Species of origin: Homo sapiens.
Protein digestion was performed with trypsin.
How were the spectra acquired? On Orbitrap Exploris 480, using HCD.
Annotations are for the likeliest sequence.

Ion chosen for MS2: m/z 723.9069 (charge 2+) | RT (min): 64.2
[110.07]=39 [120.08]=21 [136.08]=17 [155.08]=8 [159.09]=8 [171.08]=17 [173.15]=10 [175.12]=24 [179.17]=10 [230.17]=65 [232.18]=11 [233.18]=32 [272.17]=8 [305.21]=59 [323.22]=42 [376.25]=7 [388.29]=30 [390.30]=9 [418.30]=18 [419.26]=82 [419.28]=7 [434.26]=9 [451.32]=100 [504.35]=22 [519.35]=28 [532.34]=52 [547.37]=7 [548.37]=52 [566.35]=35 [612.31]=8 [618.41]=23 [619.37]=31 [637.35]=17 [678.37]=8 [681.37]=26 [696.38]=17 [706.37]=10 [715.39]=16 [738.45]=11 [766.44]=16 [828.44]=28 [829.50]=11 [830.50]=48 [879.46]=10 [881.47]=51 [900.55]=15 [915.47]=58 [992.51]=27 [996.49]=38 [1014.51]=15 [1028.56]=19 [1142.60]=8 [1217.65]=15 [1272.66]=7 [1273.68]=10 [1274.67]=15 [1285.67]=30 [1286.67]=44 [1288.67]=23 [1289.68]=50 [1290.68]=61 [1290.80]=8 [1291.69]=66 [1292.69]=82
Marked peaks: y1 451.32 | b1 419.26 | cleaved tag 305.21 | y5 915.47 | b2 532.34 | b5 881.47 | b6 996.49 | y2 566.35 | b3 619.37 | y4 828.44 | y3 681.37 | a2 504.35 | Imm-F 120.08 | y6 1028.56 | p-NH3++ 715.39 | b4 766.44 | a4 738.45
Assignment: [+304.2071]-NISFN[+0.9840]DK[+304.2071]
Estimated confidence: 99%
Formula: C52[13C]14H105N11[15N]4O20; Monoisotopic mass: 1445.8011 Da; Precursor error: -1.3 ppm; Matched intensity: 38%; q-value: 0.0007; Observed mass: 1445.799 Da; Order not shown by the fragments: none